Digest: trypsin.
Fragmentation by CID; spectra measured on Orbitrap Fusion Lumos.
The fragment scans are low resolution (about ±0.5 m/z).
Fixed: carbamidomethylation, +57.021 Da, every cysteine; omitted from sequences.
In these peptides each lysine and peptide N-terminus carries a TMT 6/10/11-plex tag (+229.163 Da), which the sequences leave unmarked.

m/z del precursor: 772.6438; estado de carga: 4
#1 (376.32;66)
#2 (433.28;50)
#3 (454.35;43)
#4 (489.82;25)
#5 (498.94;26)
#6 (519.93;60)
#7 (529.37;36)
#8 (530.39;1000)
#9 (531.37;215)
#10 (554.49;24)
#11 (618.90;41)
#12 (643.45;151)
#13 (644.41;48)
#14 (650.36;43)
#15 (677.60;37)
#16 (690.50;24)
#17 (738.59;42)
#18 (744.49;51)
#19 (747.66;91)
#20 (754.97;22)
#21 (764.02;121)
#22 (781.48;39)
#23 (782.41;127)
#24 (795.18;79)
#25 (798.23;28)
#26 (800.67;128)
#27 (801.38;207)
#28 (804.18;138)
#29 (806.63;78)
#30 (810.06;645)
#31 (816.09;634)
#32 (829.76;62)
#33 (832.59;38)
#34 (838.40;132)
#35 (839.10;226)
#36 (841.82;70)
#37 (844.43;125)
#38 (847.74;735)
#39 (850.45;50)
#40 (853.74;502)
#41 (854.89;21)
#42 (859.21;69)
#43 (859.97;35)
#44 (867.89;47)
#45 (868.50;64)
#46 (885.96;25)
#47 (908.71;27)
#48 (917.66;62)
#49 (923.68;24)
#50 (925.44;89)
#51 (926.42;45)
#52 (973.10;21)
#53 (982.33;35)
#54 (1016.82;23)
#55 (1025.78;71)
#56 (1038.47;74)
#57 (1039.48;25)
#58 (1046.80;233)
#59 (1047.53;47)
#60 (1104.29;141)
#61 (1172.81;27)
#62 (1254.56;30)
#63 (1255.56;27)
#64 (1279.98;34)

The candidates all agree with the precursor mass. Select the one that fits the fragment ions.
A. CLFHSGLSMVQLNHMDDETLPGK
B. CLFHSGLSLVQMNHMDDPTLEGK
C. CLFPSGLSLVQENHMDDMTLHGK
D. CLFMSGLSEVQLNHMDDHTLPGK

The peptide is CLFMSGLSEVQLNHMDDHTLPGK (D).

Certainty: very high, 99%
Fragment annotation:
y1 376.32
y2 433.28
y3 530.39
y4 643.45
y5 744.49
y11^2 747.66
y12^2 804.18
y14^2 917.66
b3 650.36
b4 781.48
b5 868.50
b6 925.44
b7 1038.47
b9 1254.56
b14^2 923.68
b16^2 1046.80
b17^2 1104.29
b18^3 782.41
b19^3 816.09
b20^3 853.74
b5-H2O 850.45
y3 M+1 531.37
y4 M+1 644.41
b6 M+1 926.42
b7 M+1 1039.48
b9 M+1 1255.56